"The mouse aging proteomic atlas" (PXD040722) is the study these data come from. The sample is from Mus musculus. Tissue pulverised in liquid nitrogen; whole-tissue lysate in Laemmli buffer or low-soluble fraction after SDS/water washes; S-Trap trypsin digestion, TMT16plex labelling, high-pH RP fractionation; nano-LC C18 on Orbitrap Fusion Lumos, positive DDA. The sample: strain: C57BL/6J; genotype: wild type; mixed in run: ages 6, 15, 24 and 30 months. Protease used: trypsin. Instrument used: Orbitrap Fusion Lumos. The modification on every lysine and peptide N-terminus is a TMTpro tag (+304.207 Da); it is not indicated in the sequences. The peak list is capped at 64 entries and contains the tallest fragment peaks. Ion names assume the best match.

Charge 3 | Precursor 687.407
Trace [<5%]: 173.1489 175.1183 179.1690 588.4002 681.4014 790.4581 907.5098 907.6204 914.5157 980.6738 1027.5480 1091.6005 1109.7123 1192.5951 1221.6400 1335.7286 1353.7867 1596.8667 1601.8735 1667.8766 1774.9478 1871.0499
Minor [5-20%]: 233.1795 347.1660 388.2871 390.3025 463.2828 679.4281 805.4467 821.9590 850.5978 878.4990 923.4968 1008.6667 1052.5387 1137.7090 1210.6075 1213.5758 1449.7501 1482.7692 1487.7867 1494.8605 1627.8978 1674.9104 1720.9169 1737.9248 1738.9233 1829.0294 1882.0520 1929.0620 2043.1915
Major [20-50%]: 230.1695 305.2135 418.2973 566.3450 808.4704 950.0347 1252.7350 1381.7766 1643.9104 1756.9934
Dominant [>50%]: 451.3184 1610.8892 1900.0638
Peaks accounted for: 451.32 [y1 +K], 566.35 [y2 +D], 679.43 [y3 +L], 808.47 [y4 +E], 923.50 [y5 +D], 1052.54 [y6 +E], 1210.61 [y8 +GT], 821.96 [y9^2+ +K], 418.30 [b1 +L], 850.60 [b2 +K], 907.62 [b3 +G], 1008.67 [b4 +T], 1137.71 [b5 +E], 1252.74 [b6 +D], 1381.78 [b7 +E], 1494.86 [b8 +L], 805.45 [b9^2+ +D], 790.46 [y4-H2O], 1192.60 [y8-H2O], 390.30 [a1], 980.67 [a4], 1109.71 [a5], 1353.79 [a7], 681.40 [prec-H2O^3+], 305.21 [tag ion]
Hits:
1. LKGTEDELDK [very high, 99%]
PTMs: only the fixed ones; Calculated mass: 2059.1983 Da; Cleavages seen: 9 of 9; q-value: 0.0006; Neutral mass: 2059.199 Da